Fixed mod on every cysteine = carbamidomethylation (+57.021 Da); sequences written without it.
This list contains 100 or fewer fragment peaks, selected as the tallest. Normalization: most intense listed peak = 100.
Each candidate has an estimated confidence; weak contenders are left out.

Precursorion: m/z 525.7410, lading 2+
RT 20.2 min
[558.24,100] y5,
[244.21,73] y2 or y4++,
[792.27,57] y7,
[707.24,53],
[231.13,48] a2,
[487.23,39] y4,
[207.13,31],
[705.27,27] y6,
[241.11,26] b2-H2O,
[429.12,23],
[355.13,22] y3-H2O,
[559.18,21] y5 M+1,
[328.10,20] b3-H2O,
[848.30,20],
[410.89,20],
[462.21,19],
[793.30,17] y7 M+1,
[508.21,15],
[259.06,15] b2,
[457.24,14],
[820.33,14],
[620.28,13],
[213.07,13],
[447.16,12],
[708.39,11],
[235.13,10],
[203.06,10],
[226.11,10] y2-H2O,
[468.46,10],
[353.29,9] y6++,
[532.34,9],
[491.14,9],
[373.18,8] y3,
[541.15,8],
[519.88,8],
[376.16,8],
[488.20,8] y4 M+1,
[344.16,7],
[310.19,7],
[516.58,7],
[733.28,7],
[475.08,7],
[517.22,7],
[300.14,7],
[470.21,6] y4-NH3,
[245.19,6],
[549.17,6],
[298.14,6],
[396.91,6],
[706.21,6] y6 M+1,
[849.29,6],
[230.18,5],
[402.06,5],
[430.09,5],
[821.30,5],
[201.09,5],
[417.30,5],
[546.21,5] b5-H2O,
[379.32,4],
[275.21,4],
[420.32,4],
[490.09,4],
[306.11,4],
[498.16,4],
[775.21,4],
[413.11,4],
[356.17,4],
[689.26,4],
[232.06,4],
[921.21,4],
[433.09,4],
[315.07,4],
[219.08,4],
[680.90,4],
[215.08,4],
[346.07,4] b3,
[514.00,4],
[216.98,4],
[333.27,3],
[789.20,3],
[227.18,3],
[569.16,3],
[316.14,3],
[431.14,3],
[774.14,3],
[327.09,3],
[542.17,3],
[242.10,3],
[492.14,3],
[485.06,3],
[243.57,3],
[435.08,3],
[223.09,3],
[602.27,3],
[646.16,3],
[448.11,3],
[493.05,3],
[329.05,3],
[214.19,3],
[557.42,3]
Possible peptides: {"EESFANEPK": "secure"}
PTMs: none | Elemental formula: C45H67N11O18 | Monoisotopic mass: 1049.4666 Da | Precursor mass error: +0.8 ppm | Matched intensity: 47% | Backbone bonds with an ion: 5 of 8 | Protein's organism: Bacillus subtilis | Measured neutral mass: 1049.467 Da

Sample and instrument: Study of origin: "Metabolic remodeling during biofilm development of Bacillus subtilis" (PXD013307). The sample analysed here came from Bacillus subtilis subsp. subtilis NCIB 3610 = ATCC 6051 = DSM 10. Sample details: strain: NCIB 3610; material: pellicle biofilm cells; time: 32 h. The digest was prepared with trypsin. Fragmentation by HCD. Low-resolution MS/MS; allow 0.5 m/z on fragment masses.